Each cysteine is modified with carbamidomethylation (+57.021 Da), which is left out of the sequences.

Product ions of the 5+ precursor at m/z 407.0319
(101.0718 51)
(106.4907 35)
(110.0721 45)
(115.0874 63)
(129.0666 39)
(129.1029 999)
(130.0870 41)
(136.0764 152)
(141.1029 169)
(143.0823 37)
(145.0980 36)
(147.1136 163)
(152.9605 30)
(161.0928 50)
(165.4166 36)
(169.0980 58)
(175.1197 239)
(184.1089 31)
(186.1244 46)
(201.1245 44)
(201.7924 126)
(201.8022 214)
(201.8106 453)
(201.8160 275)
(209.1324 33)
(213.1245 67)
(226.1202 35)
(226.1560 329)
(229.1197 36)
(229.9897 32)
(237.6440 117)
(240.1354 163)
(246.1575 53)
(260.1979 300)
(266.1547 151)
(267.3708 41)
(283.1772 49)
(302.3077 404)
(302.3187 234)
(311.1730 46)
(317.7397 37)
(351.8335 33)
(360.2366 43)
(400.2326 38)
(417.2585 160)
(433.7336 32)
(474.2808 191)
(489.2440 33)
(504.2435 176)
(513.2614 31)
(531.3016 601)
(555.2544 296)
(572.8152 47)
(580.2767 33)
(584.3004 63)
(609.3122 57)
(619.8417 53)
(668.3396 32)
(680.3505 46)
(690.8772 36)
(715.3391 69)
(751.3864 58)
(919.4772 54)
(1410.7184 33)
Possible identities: {"KEPKPAAAPRPSGGGVGGGGKR": "90%"}
Modified residues: none | Molecular formula: C86H147N31O26 | Calculated monoisotopic mass: 2030.1134 Da | Matched intensity: 25% | Cleavages seen: 7 of 21 | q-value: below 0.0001 | Source protein: Mitochondrial inner membrane m-AAA protease component AFG3L2 (AFG3L2, Q2KJI7) | Neutral mass: 2030.123 Da
Fragment annotation: 169.0980 is b(3)-H2O++, 175.1197 is y(1), 209.1324 is y(4)++, 237.6440 is y(5)++, 240.1354 is b(2)-H2O, 266.1547 is y(6)++, 311.1730 is PAAA internal, 360.2366 is y(3), 400.2326 is y(4)-NH3, 417.2585 is y(4), 474.2808 is y(5), 531.3016 is y(6), 619.8417 is y(14)++, 690.8772 is y(16)++

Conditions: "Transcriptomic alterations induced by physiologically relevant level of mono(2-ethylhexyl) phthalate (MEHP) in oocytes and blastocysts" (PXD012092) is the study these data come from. The sample under study is from Bos taurus. Sample conditions: material: in vitro matured oocytes (pool of 200). Peptides were produced with trypsin as the protease. Which instrument? Q Exactive.